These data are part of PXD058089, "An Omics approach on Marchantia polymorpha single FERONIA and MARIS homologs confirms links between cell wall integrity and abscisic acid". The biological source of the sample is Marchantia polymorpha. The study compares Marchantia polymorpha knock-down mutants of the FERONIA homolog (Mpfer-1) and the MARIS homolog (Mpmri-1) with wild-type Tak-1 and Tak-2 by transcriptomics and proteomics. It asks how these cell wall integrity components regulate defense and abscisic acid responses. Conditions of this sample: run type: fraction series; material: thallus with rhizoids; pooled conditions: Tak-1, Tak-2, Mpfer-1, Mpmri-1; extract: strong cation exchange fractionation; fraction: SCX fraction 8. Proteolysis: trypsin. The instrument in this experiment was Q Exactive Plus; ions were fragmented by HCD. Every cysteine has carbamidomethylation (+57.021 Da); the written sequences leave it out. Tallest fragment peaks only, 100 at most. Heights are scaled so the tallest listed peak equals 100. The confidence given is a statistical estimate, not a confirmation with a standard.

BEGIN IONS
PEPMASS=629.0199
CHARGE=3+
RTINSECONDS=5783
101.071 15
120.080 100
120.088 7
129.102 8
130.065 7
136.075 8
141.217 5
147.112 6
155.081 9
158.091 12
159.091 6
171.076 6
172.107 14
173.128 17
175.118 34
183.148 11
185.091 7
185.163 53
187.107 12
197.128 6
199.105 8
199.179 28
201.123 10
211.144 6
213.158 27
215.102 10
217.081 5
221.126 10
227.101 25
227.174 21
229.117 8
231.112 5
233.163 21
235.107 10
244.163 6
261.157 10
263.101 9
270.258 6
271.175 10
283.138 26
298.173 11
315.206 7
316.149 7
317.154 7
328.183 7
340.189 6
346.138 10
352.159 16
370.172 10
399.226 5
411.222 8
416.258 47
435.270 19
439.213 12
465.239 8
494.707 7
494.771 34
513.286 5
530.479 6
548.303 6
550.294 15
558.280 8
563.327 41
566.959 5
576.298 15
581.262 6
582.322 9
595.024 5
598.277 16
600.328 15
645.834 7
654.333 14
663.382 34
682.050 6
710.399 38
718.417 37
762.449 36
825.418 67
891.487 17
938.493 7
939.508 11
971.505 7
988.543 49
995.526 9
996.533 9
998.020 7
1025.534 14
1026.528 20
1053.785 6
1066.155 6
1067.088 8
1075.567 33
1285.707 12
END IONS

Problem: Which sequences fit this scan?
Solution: LLASGASPISPEVLDFLR, probability 0.99

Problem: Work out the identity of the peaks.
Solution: imm. F 120.080, y1-NH3+ 158.091, y1+ 175.118, a2+ 199.179, b2+ 227.174, y2-NH3+ 271.175, internal-SPI 298.173, y3+ 435.270, y8++ 494.771, y4+ 550.294, b7-H2O+ 582.322, b7+ 600.328, y5+ 663.382, y6+ 762.449, y7+ 891.487, y8-NH3+ 971.505, y8+ 988.543, y9+ 1075.567, y11+ 1285.707
Probably co-isolated: LVDTFPGQSIDFFGALR (3+, m/z 628.33): b2+ 213.158, b3+ 328.183, y4+ 416.258, y5+ 563.327, b5+ 576.298, y7+ 825.418, y9+ 1025.534